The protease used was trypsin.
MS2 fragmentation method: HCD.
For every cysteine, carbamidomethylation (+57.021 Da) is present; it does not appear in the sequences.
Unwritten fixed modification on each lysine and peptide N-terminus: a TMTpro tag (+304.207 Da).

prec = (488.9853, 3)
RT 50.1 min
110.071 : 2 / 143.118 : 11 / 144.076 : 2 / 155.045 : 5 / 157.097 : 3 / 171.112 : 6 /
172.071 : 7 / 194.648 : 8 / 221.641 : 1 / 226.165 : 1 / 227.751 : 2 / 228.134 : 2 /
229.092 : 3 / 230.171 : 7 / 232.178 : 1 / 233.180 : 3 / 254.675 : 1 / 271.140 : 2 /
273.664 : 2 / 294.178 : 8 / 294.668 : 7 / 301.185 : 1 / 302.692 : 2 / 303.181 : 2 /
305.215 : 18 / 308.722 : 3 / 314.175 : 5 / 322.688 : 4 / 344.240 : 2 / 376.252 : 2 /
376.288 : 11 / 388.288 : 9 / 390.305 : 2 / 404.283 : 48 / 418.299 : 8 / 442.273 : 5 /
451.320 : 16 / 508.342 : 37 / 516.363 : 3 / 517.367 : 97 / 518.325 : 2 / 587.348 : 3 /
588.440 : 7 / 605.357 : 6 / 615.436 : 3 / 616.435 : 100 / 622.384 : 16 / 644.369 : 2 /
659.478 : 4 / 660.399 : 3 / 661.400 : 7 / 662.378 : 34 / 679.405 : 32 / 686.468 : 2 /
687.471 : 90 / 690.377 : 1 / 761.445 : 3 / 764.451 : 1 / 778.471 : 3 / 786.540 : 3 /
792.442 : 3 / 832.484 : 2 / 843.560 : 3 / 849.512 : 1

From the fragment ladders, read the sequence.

The precursor appears at m/z 488.9853 with charge 3+; its neutral mass is 1463.934 Da.

y ladder, read from the C-terminal end, beginning with water plus a proton (19.018):
y1 451.320: +432.302 = K(+304.21)
y2 508.342: +57.022 = G
y3 622.384: +114.042 = N
y4 679.405: +57.021 = G
y5 778.471: +99.066 = V
y6 849.512: +71.041 = A
From the end of the y ladder to the whole peptide (MH+): 615.43 = an open gap

With a proton (1.007) as the starting point, the b ladder from the N-terminus reads:
b1 404.283: +403.276 = V with the terminal +304.21
b2 517.367: +113.084 = L/I
b3 616.435: +99.068 = V
b4 687.471: +71.036 = A
b5 786.540: +99.069 = V
b6 843.560: +57.020 = G
The whole peptide (MH+ - H2O) lies 603.37 above the last b ion, matching an open gap

The sequence assigned to this spectrum is VLVAVGNGK, and its computed mass is 1463.932 Da. Caveat: nothing in these steps tells L from I.

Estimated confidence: very high
Peak assignments: 451.320 y(1) | 226.165 y(1)(2+) | 508.342 y(2) | 254.675 y(2)(2+) | 622.384 y(3) | 679.405 y(4) | 778.471 y(5) | 849.512 y(6) | 404.283 b(1) | 517.367 b(2) | 616.435 b(3) | 687.471 b(4) | 786.540 b(5) | 843.560 b(6) | 605.357 y(3)-NH3 | 303.181 y(3)-NH3(2+) | 662.378 y(4)-NH3 | 761.445 y(5)-NH3 | 832.484 y(6)-NH3 | 376.288 a(1) | 588.440 a(3) | 659.478 a(4) | 143.118 int. VA-CO | 144.076 int. GN-CO | 157.097 int. VG | 171.112 int. VA | 172.071 int. GN | 228.134 int. AVG | 229.092 int. GNG | 271.140 int. VGN | 305.215 tag ion